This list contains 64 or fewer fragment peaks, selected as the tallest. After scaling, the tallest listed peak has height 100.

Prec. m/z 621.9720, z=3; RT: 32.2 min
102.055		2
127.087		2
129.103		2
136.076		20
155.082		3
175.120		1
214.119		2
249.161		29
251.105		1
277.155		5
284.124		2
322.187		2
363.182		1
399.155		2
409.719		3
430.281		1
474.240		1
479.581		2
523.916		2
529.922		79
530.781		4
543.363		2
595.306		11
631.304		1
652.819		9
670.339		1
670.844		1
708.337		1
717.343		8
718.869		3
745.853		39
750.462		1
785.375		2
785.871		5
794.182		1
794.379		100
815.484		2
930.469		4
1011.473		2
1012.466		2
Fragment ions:
mz,ion
102.06,imm E
127.09,int. PG-CO
136.08,imm Y
155.08,int. PG
175.12,y1
249.16,a2
277.16,b2
284.12,int. PGE
363.18,y3
399.16,int. PGED
409.72,y7++
474.24,y8++
529.92,y14+++
530.78,y9++
595.31,y10++
631.30,y5-NH3
652.82,y11++
708.34,y12-H2O++
717.34,y12++
745.85,y13++
785.38,y14-H2O++
785.87,y14-NH3++
794.38,y14++
Possible peptides:
* YIPGEDELEAVREMGR (99%)
Calculated monoisotopic mass: 1862.8833 Da | Precursor error: +5.8 ppm | Cleavages seen: 10 of 15 | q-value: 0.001 | Protein: Flavorubredoxin (SAMN02745219_01640, A0A1M6G5M6) | Position in protein: 369-384 | Neutral mass: 1862.894 Da | Cleavage: one end was not made by the enzyme

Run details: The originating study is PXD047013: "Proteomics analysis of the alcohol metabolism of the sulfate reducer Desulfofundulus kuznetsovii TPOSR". The sample comes from Desulfofundulus sp. TPOSR. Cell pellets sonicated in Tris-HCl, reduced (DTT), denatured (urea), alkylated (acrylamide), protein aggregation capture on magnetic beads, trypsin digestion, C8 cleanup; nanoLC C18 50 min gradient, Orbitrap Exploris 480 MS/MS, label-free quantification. Recorded for this sample: strain: TPOSR (DSM 110707); genome: GCF_011393055.1; material: cells; treatment: methanol (20 mM) as electron donor; time: mid-exponential phase. Protease used: trypsin. Run on Orbitrap Exploris 480, fragmented with HCD.